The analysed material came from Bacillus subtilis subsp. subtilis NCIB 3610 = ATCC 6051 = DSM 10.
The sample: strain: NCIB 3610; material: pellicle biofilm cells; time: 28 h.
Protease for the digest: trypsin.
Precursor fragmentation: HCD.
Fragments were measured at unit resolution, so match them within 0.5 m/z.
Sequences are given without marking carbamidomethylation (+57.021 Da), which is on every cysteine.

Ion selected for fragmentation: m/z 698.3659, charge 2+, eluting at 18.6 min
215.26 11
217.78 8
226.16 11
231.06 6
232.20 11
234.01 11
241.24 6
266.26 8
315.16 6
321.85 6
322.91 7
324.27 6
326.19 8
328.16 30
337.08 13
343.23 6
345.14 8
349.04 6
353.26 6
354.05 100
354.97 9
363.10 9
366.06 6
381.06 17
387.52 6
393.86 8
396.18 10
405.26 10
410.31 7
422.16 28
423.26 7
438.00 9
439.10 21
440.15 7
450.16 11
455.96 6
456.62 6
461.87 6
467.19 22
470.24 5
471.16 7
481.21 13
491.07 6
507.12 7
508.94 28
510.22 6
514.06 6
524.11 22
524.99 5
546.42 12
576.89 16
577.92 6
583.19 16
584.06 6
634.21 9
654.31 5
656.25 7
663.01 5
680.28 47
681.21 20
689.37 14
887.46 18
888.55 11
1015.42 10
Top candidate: SGVHGAPLGKEESK (confidence 0.99)
Elemental formula: C59H98N18O21 | Theoretical neutral mass: 1394.7154 Da | Observed mass: 1394.717 Da | Specificity: one end was not made by the enzyme | Residues the ladder does not order: S1-V3, P7-E12, S13-K14
Fragment matches: y8 887.46, b4 381.06, y11++ 576.89, parent-H2O++ 689.37, a6 481.21, y2 234.01, b3-H2O 226.16, y8 isotope 888.55, y10 1015.42, b5 438.00, y3 or b4-H2O 363.10, y3-H2O 345.14, b6-H2O 491.07